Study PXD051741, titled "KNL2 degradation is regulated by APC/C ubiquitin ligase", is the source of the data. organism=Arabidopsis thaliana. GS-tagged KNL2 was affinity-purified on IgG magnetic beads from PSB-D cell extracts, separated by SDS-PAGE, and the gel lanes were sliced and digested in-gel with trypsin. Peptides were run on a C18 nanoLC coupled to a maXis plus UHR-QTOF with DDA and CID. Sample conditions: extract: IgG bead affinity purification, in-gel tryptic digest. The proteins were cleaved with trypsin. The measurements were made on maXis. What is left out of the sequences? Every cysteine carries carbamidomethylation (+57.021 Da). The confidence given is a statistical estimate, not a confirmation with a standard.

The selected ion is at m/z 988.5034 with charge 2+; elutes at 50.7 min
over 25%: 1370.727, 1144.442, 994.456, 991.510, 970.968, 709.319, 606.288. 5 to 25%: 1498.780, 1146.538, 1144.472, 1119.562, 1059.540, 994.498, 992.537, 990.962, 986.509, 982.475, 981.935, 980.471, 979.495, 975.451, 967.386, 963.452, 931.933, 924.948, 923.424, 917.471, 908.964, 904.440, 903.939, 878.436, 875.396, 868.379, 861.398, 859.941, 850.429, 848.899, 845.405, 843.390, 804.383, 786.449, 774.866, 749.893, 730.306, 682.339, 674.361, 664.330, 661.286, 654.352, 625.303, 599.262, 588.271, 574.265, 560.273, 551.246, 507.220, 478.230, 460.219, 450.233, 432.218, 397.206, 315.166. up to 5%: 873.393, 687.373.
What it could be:
1. SAVGYQPTLASDLGALQER (90%)
Chemical formula: C85H138N24O30; Monoisotopic mass: 1975.0011 Da; Bond coverage: 8 of 18; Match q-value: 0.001
Assignments:
* 315.166 = b4
* 432.218 = y3
* 450.233 = a5
* 460.219 = b5-H2O
* 478.230 = b5
* 588.271 = b6-H2O
* 606.288 = b6
* 749.893 = y14++
* 786.449 = y7
* 804.383 = b8
* 859.941 = y16++
* 917.471 = b9
* 979.495 = p-H2O++
* 1059.540 = y10
* 1370.727 = y13
* 1498.780 = y14